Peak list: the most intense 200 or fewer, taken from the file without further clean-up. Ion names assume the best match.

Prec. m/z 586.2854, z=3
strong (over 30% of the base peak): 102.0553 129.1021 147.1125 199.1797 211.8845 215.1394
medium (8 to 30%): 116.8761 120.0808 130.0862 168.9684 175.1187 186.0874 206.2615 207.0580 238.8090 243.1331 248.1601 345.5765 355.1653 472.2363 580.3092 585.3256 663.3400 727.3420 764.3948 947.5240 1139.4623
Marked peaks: 147.1125 y1 +K, 248.1601 y2 +T, 580.3092 y5 +GQF, 727.3420 y6 +M[Oxidation], 472.2363 b4, 129.1021 y1-H2O, 130.0862 y1-NH3, 663.3400 y6-CH4SO, 764.3948 y7-CH4SO, 102.0553 imm. E, 120.0808 imm. F
Best hit: KVDEITNETM[Oxidation]GQFTK
P(correct): 90%
PTMs: oxidation on M10 | Chemical formula: C74H121N19O28S | Theoretical neutral mass: 1755.8349 Da | Explained intensity: 54% | Bonds covered: 5 of 14 | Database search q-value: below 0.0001 | Protein: Nucleoid-associated protein YaaK (yaaK, P24281) | Location: 85-99 | Observed mass: 1755.834 Da

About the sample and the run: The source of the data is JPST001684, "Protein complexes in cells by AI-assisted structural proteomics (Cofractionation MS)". Taxonomy: Bacillus subtilis subsp. subtilis str. 168. Experimental condition: strain: 168. The enzyme used for digestion was trypsin. The mass spectrometer used for acquisition was Q Exactive.